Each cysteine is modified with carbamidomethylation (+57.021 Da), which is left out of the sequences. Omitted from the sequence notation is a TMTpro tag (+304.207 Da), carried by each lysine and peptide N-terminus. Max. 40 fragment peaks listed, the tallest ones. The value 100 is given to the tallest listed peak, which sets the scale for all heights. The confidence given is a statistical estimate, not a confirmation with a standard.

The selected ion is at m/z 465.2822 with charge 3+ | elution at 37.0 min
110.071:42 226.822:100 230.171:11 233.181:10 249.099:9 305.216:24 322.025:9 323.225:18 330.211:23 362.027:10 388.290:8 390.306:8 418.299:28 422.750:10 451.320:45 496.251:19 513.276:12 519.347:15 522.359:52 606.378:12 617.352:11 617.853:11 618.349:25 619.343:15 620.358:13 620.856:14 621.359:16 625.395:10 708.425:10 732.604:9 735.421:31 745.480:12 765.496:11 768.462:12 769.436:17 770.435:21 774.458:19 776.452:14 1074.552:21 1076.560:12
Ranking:
  ITSEHAK - 99%
Calculated mass: 1392.8222 Da; Share of listed intensity explained: 36%; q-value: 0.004; Observed mass: 1392.825 Da; Stretches of unproven order: none
Fragment annotation: y1 +K = 451.320 | y2 +A = 522.359 | y3++ +H = 330.211 | b1 +I = 418.299 | b2 +T = 519.347 | b3 +S = 606.378 | b4 +E = 735.421 | a1 = 390.306 | H immonium = 110.071 | whole tag = 305.216

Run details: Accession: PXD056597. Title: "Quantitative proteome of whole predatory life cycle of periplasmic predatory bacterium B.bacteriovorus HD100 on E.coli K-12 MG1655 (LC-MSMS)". Taxon: Bdellovibrio bacteriovorus HD100. The sample: strain: HD100 and K-12 MG1655; material: cell pellet; genotype: wild type; medium: Ca/HEPES buffer. The protease here was trypsin. These spectra were measured on Orbitrap Fusion Lumos.